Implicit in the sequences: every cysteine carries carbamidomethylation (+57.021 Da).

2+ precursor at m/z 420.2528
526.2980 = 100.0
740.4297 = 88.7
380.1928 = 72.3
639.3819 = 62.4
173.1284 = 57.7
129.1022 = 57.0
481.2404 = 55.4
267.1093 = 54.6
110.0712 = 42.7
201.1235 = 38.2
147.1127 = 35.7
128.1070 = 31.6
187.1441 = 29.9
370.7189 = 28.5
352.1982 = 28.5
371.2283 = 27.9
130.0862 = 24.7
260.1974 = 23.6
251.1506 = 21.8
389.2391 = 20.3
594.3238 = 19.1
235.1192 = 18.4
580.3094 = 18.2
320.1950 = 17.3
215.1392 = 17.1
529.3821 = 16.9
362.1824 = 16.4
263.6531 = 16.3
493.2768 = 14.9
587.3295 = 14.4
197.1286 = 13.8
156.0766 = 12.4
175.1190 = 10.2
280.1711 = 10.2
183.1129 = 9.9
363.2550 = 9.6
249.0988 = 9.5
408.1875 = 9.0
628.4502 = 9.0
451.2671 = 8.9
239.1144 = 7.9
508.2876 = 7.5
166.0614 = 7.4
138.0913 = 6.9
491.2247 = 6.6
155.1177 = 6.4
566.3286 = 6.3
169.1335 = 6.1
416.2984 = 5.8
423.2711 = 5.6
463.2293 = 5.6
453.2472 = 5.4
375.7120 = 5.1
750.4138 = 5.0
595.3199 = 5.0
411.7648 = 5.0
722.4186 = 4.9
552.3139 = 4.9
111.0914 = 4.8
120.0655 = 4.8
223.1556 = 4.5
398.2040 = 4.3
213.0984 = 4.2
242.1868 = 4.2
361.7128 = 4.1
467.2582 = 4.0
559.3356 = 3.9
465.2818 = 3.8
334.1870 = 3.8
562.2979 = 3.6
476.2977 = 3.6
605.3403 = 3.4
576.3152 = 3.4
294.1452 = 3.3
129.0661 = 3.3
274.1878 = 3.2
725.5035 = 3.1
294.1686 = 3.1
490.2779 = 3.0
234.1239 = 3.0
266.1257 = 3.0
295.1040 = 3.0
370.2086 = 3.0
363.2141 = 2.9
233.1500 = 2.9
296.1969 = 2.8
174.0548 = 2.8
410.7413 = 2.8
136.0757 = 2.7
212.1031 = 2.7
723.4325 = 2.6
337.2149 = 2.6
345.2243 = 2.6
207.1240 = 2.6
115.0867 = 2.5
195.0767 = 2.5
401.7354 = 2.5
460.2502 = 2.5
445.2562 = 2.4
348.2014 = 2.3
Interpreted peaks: y1 +K = 147.1127, y2 +I = 260.1974, y3 +E = 389.2391, y4 +H = 526.2980, y4(2+) = 263.6531, y5 +I = 639.3819, y5(2+) = 320.1950, y6 +T = 740.4297, y6(2+) = 370.7189, b2 +VT = 201.1235, b4 +IH = 451.2671, b5 +E = 580.3094, y1-H2O = 129.1022, y1-NH3 = 130.0862, y2-H2O = 242.1868, y3-H2O = 371.2283, y4-H2O = 508.2876, y6-H2O = 722.4186, y6-H2O(2+) = 361.7128, b2-H2O = 183.1129, b3-H2O = 296.1969, b5-H2O = 562.2979, a2 = 173.1284, a4 = 423.2711, a5 = 552.3139, int. TI-CO = 187.1441, int. TI-H2O = 197.1286, int. TI = 215.1392, int. IH-CO = 223.1556, int. HE-CO = 239.1144, int. HE-H2O = 249.0988, int. IH = 251.1506, int. HE = 267.1093, int. TIH-H2O = 334.1870, int. TIH = 352.1982, int. IHE-H2O = 362.1824, int. IHE = 380.1928, int. TIHE = 481.2404, int. IHEI = 493.2768, Imm-H = 110.0712
Best match: VTIHEIK
Probability: 99%
Mods: none; Matched intensity: 75%; Bond coverage: 6 of 6; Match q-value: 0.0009; Order not fixed by the main ion series: none

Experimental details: The proteins underwent trypsin digestion. Acquisition details: instrument Orbitrap Exploris 480, fragmentation HCD.